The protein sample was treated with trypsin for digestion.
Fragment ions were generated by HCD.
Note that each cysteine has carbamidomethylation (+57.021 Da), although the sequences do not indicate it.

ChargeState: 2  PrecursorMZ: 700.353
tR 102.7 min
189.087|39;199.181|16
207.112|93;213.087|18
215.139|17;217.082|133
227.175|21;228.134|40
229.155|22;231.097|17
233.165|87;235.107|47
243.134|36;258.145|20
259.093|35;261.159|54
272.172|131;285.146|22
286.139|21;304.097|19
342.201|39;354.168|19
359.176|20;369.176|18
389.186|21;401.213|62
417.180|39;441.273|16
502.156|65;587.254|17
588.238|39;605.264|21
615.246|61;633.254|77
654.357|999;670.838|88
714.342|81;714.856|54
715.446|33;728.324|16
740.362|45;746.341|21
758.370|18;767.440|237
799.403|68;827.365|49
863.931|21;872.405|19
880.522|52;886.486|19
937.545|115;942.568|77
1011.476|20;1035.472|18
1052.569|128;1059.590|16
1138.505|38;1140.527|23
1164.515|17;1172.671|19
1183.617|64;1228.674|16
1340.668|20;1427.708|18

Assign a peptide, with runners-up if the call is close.
SQ(+0.98)MDGLIPGVEPR (prob. 0.99)

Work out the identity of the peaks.
189.087,a2
199.181,int LI-CO
217.082,b2
227.175,int LI
272.172,y2
286.139,int DGL
304.097,int MDG
401.213,y3
417.180,int MDGL
502.156,b5-H2O
605.264,a6
615.246,b6-H2O
633.254,b6
654.357,y6
728.324,b7-H2O
746.341,b7
767.440,y7
880.522,y8
937.545,y9
1052.569,y10
1183.617,y11